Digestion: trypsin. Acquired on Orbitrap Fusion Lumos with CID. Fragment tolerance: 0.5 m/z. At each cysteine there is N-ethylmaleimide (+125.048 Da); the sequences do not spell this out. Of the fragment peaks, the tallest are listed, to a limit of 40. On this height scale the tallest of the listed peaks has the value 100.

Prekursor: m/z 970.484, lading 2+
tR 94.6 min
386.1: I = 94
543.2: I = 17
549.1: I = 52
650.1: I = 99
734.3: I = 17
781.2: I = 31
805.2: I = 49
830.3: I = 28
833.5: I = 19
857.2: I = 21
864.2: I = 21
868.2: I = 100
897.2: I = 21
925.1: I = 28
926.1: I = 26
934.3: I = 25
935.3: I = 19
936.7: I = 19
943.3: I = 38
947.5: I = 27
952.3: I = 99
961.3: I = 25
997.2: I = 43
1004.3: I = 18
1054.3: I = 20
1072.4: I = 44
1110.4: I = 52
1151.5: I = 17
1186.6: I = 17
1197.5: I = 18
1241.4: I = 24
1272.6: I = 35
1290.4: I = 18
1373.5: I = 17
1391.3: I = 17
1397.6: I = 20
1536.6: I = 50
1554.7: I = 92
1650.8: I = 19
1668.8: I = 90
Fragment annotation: y3 = 386.1, y4 = 549.1, y5 = 650.1, y6 = 781.2, y7 = 868.2, y8 = 997.2, y9 = 1110.4, y10 = 1241.4, y15²⁺ = 864.2, b8 = 830.3, b9 = 943.3, b10 = 1072.4, b12 = 1290.4, b14 = 1554.7, b15 = 1668.8, b10-H2O = 1054.3, b13-H2O = 1373.5, b14-H2O = 1536.6, b15-H2O = 1650.8, precursor-H2O²⁺ = 961.3
Interpretation: IVVTATNMLESMTYNPR (very strong)
Chemical formula: C83H138N22O27S2 | Theoretical neutral mass: 1938.9543 Da | Cleavages seen: 10 of 16 | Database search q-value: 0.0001 | Observed mass: 1938.953 Da | Residues whose order the peaks leave open: I1-V2, V3-N7, P16-R17